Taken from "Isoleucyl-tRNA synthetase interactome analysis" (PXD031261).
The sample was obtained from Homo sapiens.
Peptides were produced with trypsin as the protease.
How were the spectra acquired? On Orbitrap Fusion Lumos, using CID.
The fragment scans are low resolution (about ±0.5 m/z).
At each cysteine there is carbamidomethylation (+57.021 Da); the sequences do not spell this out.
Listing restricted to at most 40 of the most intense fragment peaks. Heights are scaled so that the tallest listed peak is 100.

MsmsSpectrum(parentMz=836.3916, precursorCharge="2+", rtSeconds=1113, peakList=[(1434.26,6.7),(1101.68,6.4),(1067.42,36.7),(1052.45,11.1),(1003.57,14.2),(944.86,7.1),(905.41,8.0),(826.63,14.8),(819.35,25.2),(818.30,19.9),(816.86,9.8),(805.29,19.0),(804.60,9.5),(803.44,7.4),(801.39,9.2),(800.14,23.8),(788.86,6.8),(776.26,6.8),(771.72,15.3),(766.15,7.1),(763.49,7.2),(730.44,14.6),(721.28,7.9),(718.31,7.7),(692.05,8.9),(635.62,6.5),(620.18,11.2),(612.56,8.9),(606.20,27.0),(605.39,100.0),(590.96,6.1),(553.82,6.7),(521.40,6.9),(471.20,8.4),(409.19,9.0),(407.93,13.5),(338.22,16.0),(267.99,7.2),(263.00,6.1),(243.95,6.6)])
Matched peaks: 338.22: y2 +YR | 409.19: y3 +A | 605.39: y5 +PV | 1052.45: y9 | 730.44: y12++ +M(+31.99)ED | 620.18: b5 | 805.29: b7 +GK | 1067.42: b9 +M(+15.99)D | 721.28: y12-H2O++ | 606.20: y5 iso1
Putative peptide: LVM(+31.99)EDGKM(+15.99)DPVAYR
Confidence in the match: possible
Measured neutral mass: 1670.769 Da